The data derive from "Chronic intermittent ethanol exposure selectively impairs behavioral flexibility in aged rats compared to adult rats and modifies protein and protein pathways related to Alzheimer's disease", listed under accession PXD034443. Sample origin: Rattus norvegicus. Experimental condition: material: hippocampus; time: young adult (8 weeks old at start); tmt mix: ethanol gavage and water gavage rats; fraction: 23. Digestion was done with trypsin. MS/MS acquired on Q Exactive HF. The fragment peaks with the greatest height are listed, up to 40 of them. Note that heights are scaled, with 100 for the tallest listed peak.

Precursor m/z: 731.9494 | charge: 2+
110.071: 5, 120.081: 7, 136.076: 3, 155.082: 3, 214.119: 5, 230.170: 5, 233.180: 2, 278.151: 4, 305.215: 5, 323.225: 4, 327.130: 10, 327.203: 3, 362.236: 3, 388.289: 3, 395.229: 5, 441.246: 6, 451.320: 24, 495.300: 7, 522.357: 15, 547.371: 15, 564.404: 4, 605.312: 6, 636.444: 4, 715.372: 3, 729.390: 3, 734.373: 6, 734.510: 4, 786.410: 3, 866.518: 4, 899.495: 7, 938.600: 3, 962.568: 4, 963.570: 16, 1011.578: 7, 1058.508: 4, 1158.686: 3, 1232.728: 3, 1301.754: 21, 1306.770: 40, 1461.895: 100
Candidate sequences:
1. [TMTpro]-GYGFGLIK[TMTpro] - firm, 99%
Calculated monoisotopic mass: 1461.8841 Da | Measured neutral mass: 1461.884 Da | Residues the ladder does not order: G3-F4
Ion assignments:
m/z 451.320: y1+
m/z 564.404: y2+
m/z 734.510: y4+
m/z 938.600: y6+
m/z 362.236: b1+
m/z 729.390: b4+
m/z 786.410: b5+
m/z 899.495: b6+
m/z 120.081: immonium F
m/z 136.076: immonium Y
m/z 305.215: whole tag